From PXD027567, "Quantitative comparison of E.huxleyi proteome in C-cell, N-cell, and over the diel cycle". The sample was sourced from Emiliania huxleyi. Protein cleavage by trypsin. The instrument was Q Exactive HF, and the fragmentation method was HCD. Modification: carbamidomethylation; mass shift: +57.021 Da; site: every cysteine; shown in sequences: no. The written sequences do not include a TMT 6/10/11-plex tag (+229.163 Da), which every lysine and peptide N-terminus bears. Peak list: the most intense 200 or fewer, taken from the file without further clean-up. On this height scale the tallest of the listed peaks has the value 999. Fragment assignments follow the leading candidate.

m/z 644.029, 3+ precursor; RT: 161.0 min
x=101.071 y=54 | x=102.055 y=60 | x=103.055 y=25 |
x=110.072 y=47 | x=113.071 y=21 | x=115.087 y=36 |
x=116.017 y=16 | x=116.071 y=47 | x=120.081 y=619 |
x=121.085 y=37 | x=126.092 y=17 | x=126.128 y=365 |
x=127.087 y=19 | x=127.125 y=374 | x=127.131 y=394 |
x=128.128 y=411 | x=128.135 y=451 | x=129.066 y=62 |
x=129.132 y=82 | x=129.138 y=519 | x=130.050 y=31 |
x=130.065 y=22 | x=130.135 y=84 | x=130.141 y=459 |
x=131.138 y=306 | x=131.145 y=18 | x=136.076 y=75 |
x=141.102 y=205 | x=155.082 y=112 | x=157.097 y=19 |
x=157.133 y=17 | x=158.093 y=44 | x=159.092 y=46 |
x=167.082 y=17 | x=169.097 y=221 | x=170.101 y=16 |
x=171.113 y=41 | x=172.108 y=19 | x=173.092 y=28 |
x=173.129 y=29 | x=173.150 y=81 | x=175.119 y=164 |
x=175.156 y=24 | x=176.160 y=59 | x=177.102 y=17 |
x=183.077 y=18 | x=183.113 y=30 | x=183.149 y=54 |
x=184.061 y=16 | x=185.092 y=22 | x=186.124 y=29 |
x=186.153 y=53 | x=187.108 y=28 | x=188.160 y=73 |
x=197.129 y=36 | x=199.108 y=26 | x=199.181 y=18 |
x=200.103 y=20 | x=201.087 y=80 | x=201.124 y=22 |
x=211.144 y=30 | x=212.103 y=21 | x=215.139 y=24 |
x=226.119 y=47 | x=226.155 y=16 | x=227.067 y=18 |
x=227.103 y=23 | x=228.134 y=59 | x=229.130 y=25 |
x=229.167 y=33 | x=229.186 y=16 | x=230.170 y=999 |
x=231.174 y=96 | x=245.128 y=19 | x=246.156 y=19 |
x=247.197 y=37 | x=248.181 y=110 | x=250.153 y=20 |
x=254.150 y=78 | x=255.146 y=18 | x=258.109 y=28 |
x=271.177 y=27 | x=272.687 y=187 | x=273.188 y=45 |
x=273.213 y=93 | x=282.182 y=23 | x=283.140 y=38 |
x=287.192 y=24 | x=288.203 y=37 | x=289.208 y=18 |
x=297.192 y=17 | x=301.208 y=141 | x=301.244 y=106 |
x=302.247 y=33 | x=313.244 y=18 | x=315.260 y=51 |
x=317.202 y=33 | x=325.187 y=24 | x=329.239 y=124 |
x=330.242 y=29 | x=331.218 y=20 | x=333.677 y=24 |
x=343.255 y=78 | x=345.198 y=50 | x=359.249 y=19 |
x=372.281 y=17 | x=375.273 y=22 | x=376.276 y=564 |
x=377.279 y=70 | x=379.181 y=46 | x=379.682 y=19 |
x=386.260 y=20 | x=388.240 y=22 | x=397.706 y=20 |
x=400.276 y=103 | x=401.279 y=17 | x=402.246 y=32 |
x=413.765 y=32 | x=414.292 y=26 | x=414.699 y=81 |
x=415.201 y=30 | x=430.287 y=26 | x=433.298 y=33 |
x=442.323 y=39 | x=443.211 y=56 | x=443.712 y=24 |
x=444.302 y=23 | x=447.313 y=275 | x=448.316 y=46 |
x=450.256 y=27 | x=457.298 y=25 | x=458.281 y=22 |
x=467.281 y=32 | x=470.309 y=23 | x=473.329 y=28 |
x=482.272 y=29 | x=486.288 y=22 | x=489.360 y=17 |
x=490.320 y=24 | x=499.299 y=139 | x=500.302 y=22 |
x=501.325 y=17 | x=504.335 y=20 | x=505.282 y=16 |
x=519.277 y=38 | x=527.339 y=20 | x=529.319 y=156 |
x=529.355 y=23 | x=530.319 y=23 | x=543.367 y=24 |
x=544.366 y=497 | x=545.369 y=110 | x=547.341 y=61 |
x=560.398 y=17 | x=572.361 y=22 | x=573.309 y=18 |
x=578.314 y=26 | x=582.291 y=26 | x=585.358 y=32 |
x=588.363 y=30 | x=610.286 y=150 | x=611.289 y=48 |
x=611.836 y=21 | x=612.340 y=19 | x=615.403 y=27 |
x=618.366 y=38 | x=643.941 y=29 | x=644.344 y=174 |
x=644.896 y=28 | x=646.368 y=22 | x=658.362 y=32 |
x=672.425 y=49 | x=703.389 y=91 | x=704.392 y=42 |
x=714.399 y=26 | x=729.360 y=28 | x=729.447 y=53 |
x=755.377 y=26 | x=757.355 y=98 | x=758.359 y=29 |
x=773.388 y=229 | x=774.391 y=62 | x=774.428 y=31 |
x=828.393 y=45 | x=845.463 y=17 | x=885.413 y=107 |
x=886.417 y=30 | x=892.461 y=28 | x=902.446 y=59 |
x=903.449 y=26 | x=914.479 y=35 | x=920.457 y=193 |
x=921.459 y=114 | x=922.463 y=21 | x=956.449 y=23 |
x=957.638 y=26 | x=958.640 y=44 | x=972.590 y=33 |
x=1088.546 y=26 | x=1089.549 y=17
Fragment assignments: 376.276 = y1 | 447.313 = y2 | 544.366 = y3 | 272.687 = y3^2 | 615.403 = y4 | 672.425 = y5 | 729.447 = y6 | 301.208 = b1 | 400.276 = b2 | 529.319 = b3 | 658.362 = b4 | 773.388 = b5 | 920.457 = b6 | 1088.546 = b8 | 359.249 = y1-NH3 | 430.287 = y2-NH3 | 527.339 = y3-NH3 | 755.377 = b5-H2O | 902.446 = b6-H2O | 273.213 = a1 | 372.281 = a2 | 501.325 = a3 | 892.461 = a6 | 226.119 = GAP internal | 228.134 = LGG internal | 282.182 = PAL internal | 283.140 = GGAP internal | 102.055 = imm E | 120.081 = imm F | 230.170 = whole tag | 126.128 = tag reporter | 127.125 = tag reporter | 127.131 = tag reporter | 128.128 = tag reporter | 128.135 = tag reporter | 129.132 = tag reporter | 129.138 = tag reporter | 130.135 = tag reporter | 130.141 = tag reporter | 131.138 = tag reporter | 131.145 = tag reporter | 121.085 = imm F 13C | 231.174 = whole tag 13C | 273.188 = y3^2 13C | 377.279 = y1 13C | 401.279 = b2 13C | 448.316 = y2 13C | 530.319 = b3 13C | 545.369 = y3 13C | 774.391 = b5 13C | 903.449 = b6-H2O 13C | 921.459 = b6 13C | 922.463 = b6 13C2 | 1089.549 = b8 13C
Assignment: AVEEDFPALGGAPAK
Estimated confidence: 99%
Runners-up: none found
Mods: only the fixed ones
Elemental formula: C82[13C]8H142N18[15N]2O26
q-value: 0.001
Order not fixed by the main ion series: P7-A8